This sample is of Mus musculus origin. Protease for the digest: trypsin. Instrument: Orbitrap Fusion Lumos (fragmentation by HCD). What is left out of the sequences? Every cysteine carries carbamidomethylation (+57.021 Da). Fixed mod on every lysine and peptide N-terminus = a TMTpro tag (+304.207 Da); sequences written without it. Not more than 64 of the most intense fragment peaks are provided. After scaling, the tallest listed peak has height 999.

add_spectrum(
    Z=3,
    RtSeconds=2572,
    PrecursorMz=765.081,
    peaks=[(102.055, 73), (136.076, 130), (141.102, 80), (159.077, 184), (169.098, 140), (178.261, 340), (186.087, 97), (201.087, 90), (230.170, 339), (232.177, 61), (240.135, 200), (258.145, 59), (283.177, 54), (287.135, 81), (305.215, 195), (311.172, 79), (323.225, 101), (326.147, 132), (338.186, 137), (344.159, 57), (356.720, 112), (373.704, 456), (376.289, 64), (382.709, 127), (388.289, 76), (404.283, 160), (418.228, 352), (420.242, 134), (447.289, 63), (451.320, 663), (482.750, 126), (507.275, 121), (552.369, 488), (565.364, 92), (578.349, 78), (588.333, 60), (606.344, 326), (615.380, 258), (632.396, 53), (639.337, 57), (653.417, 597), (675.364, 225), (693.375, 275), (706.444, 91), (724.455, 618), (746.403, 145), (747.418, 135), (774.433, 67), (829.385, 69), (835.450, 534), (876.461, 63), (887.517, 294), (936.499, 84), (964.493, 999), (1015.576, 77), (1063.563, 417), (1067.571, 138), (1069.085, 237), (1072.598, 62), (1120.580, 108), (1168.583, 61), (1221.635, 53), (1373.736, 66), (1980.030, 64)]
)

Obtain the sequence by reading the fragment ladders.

The precursor is at m/z 765.081, its charge is 3+, and its neutral mass is 2292.221 Da.

y-ion series, C-terminus onward, starting at 19.018 (water plus a proton):
y1 451.320: +432.302 = K(+304.21)
y2 552.369: +101.049 = T
y3 653.417: +101.048 = T
y4 724.455: +71.038 = A
y5 887.517: +163.062 = Y
y6 1015.576: +128.059 = Q
y7 1072.598: +57.022 = G
Beyond the last y ion, up to the whole peptide (MH+): 1220.63 = residues not identified by this step

The b series goes from the N-terminus, and its starting value is a proton (1.007):
b1 420.242: +419.235 = D with the terminal +304.21
b2 507.275: +87.033 = S
b3 606.344: +99.069 = V
b4 693.375: +87.031 = S
b6 835.450: +142.075 = maybe A + A
b7 964.493: +129.043 = E
b8 1063.563: +99.070 = V
b9 1120.580: +57.017 = G
b10 1221.635: +101.055 = T

So far the sequence reads DSVS<142.075>EVGTGQYATTK, with masses in place of the unread parts.

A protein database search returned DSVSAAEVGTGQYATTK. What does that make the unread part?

AA accounts for the 142.075 gap (calc. 142.074).
Calculated mass 2292.209 Da; observed 2292.221 Da.

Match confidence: 99%
Peaks accounted for: 102.055 Imm-E, 136.076 Imm-Y, 159.077 SA internal, 186.087 GQ internal, 201.087 AE internal, 240.135 VSA-H2O internal, 258.145 VSA internal, 287.135 TGQ internal, 305.215 whole tag, 344.159 GTGQ internal, 420.242 b1, 451.320 y1, 507.275 b2, 552.369 y2, 578.349 a3, 588.333 b3-H2O, 606.344 b3, 653.417 y3, 675.364 b4-H2O, 693.375 b4, 706.444 y4-H2O, 724.455 y4, 746.403 b5-H2O, 835.450 b6, 887.517 y5, 936.499 a7, 964.493 b7, 1015.576 y6, 1063.563 b8, 1072.598 y7, 1120.580 b9, 1221.635 b10